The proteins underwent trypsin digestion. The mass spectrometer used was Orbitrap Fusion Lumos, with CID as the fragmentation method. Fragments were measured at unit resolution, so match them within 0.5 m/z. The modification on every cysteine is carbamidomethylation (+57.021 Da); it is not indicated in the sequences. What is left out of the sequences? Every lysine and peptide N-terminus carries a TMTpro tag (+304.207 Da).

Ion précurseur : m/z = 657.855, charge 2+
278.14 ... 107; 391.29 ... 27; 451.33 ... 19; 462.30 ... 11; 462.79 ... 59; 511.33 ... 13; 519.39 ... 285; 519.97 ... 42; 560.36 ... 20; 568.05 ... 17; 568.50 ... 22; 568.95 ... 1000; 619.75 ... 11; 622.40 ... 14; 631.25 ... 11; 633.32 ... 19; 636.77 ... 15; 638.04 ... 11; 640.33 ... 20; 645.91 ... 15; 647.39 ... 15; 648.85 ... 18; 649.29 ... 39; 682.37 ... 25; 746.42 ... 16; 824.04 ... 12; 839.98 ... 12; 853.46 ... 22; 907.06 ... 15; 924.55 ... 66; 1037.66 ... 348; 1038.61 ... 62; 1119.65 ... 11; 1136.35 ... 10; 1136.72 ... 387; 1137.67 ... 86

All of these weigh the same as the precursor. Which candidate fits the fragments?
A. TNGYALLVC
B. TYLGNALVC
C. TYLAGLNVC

TYLGNALVC, labeled B. Totals of matched b and y ions: 6 for A, 11 for B and 7 for C.

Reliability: confident
Annotated peaks: 278.14 y2+, 391.29 y3+, 682.37 b3+, 853.46 b5+, 924.55 b6+, 1037.66 b7+, 1038.61 b7+ isotope, 1136.72 b8+, 1137.67 b8+ isotope